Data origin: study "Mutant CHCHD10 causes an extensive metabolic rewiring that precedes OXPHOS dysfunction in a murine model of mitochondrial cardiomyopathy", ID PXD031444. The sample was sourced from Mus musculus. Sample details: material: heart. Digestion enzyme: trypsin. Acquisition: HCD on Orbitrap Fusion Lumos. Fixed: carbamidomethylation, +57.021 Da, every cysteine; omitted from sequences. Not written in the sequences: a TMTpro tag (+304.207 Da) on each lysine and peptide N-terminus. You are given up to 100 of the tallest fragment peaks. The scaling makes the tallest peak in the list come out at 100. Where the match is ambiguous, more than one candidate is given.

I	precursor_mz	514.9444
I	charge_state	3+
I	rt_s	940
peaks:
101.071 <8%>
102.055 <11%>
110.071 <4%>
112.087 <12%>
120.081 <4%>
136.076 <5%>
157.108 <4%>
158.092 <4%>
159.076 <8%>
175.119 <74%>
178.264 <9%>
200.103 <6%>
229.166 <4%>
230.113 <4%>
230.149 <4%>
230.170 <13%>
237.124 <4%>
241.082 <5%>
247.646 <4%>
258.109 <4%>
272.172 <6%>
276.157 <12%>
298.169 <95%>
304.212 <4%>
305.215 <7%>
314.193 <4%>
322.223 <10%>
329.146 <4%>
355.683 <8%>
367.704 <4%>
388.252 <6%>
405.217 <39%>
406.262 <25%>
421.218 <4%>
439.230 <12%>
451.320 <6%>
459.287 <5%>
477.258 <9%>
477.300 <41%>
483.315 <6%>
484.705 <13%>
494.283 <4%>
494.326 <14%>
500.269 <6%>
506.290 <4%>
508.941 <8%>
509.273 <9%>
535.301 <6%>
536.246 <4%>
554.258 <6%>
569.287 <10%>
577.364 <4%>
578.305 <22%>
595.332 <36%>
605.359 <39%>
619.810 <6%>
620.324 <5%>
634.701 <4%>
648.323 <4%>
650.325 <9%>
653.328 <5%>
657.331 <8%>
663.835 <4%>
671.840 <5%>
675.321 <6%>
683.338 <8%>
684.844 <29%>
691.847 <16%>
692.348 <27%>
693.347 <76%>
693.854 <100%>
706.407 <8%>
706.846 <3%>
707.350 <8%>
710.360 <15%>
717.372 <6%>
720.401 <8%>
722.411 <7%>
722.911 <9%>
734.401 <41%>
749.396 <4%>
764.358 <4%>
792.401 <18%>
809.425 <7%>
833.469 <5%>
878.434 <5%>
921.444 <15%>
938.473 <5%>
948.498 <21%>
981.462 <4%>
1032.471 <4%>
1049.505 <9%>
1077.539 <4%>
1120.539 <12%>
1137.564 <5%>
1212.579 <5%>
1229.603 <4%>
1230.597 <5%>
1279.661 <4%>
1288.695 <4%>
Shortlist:
* TAQEVDTYRR | 99%
Modified residues: only the fixed ones
Theoretical neutral mass: 1541.8123 Da
Share of listed intensity explained: 57%
Order not fixed by the main ion series: Y8-R9
Peaks accounted for:
175.119 y1 +R
494.283 y3 +YR
247.646 y3++
595.332 y4 +T
298.169 y4++
710.360 y5 +D
355.683 y5++
809.425 y6 +V
405.217 y6++
938.473 y7 +E
1137.564 y9 +AQ
569.287 y9++
406.262 b1 +T
477.300 b2 +A
605.359 b3 +Q
734.401 b4 +E
833.469 b5 +V
948.498 b6 +D
157.108 y1-H2O
158.092 y1-NH3
314.193 y2-NH3
477.258 y3-NH3
578.305 y4-NH3
692.348 y5-H2O
792.401 y6-NH3
921.444 y7-NH3
1049.505 y8-NH3
1120.539 y9-NH3
459.287 b2-H2O
717.372 b4-NH3
577.364 a3
706.407 a4
508.941 prec-H2O+++
509.273 prec-NH3+++
200.103 AQ internal
230.113 QE-CO internal
258.109 QE internal
329.146 AQE internal
421.218 TYR internal
536.246 DTYR internal
101.071 immonium Q
102.055 immonium E
112.087 immonium R-NH3
136.076 immonium Y
305.215 cleaved tag